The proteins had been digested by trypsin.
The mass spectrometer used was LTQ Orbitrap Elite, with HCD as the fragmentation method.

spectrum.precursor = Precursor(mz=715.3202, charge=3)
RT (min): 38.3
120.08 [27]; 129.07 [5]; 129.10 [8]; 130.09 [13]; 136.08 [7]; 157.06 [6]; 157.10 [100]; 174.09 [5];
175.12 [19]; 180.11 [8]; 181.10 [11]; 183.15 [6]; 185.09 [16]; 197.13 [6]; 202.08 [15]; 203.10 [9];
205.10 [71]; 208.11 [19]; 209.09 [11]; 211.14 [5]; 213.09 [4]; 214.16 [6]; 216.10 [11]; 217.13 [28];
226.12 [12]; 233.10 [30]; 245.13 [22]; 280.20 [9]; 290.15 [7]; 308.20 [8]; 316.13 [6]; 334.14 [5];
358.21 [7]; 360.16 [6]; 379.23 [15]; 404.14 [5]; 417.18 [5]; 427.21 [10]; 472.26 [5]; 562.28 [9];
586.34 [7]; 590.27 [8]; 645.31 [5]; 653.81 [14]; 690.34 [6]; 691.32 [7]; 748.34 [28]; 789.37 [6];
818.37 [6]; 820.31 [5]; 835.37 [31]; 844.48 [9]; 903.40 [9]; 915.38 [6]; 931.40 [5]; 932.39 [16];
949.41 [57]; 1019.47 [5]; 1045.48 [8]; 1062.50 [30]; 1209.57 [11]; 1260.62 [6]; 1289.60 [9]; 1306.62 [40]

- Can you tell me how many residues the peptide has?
  It has 19 residues.

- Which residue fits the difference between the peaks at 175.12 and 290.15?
  The spacing comes out at 115.03. That corresponds to serine (S) with formylation, residue mass 115.03.

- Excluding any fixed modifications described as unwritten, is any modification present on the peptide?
  Yes, specifically formylation on S18.

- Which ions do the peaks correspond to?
  175.12 y(1) | 290.15 y(2) | 427.21 y(3) | 590.27 y(4) | 691.32 y(5) | 748.34 y(6) | 835.37 y(7) | 949.41 y(8) | 1062.50 y(9) | 1209.57 y(10) | 1306.62 y(11) | 653.81 y(11)++ | 233.10 b(2) | 334.14 b(3) | 931.40 y(8)-H2O | 932.39 y(8)-NH3 | 1045.48 y(9)-NH3 | 1289.60 y(11)-NH3 | 645.31 y(11)-NH3++ | 316.13 b(3)-H2O | 417.18 b(4)-H2O | 820.31 b(8)-H2O | 205.10 a(2) | 174.09 internal NS-CO | 185.09 internal DP-CO | 202.08 internal NS | 203.10 internal TT | 213.09 internal DP | 216.10 internal TN | 217.13 internal PF-CO | 245.13 internal PF | 358.21 internal PFL | 360.16 internal DPF | 472.26 internal PFLN | 120.08 F immonium | 136.08 Y immonium

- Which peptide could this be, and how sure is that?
  TMTTNSSDPFLNSGTYHS(fo)R (very likely, 90%)

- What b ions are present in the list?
  b2 and b3.

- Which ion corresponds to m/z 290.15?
  That peak, m/z 290.15, is y(2): the last 2 residues (SR), charge 1+.

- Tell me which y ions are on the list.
  y1, y2, y3, y4, y5, y6, y7, y8, y9, y10 and y11.